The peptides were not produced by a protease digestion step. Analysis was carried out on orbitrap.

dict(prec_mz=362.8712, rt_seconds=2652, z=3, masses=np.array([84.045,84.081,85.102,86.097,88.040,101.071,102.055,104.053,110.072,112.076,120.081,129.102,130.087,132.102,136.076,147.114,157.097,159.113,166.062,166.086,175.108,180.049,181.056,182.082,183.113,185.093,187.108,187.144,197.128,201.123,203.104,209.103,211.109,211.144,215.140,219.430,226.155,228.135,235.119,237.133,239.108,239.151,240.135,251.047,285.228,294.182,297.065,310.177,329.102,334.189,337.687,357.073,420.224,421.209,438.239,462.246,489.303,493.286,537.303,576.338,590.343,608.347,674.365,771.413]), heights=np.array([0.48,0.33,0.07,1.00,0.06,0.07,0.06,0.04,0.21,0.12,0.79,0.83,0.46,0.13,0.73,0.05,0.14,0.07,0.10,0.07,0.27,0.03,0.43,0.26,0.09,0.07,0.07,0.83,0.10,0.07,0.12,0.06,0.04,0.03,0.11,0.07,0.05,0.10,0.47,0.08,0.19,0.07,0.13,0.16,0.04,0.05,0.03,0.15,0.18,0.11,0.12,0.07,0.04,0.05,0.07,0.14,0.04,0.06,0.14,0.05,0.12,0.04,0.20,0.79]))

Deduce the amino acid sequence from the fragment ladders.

Neutral precursor mass: 1085.592 Da, from m/z 362.8712 at charge 3+.

With water plus a proton (19.018) as the starting point, the y ladder from the C-terminus reads:
y1 182.082: +163.064 = Y
y2 310.177: +128.095 = K
y3 438.239: +128.062 = Q
y4 537.303: +99.064 = V
y5 674.365: +137.062 = H
y6 771.413: +97.048 = P
Beyond the last y ion, up to the whole peptide (MH+): 315.19 = unidentified residues

The steps fix {315.19}PHVQKY, where a mass stands for residues that they leave open.

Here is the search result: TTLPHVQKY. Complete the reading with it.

TTL weighs 315.179, for the gap of 315.19.
Peptide mass: 1085.587 Da (calculated).

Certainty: almost certain, 99%
Peak labels:
y(1): 182.082
y(2): 310.177
y(3): 438.239
y(4): 537.303
y(5): 674.365
y(5)++: 337.687
y(6): 771.413
y(8)++: 493.286
b(2): 203.104
y(3)-H2O: 420.224
y(3)-NH3: 421.209
y(3)-NH3++: 211.109
b(2)-H2O: 185.093
a(2): 175.108
internal-PHV: 334.189
internal-PHVQ: 462.246
internal-PHVQK: 590.343
immonium Q-NH3: 84.045
immonium K-NH3: 84.081
immonium L/I: 86.097
immonium Q: 101.071
immonium H: 110.072
immonium Y: 136.076